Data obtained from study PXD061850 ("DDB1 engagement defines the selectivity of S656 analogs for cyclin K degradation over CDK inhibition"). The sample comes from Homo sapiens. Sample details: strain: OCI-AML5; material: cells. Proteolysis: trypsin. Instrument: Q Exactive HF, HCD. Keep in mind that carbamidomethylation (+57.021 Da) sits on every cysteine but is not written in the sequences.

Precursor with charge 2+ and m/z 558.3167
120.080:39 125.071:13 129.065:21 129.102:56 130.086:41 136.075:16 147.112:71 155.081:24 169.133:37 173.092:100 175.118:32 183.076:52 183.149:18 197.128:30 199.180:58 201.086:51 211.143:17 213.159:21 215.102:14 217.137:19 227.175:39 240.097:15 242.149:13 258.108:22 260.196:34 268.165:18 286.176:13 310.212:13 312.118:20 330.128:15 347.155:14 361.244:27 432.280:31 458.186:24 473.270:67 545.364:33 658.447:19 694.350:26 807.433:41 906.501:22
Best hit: [Delta:H(2)C(2)]-SSEQILATLK
Match confidence: fairly confident
Modifications: an acetaldehyde adduct on the N-terminus
Calculated monoisotopic mass: 1114.6234 Da
Explained intensity: 61%
Bonds covered: 8 of 9
From protein: Pre-mRNA-processing factor 19 (PRPF19, Q9UMS4)
Residues: 252-261
Annotated peaks: 147.112 [y1], 260.196 [y2], 361.244 [y3], 432.280 [y4], 545.364 [y5], 658.447 [y6], 201.086 [b2], 330.128 [b3], 458.186 [b4], 129.102 [y1-H2O], 130.086 [y1-NH3], 183.076 [b2-H2O], 312.118 [b3-H2O], 173.092 [a2], 199.180 [internal-IL-CO], 227.175 [internal-IL], 240.097 [internal-EQ-H2O], 242.149 [internal-QI], 258.108 [internal-EQ], 268.165 [internal-LAT-H2O], 286.176 [internal-LAT]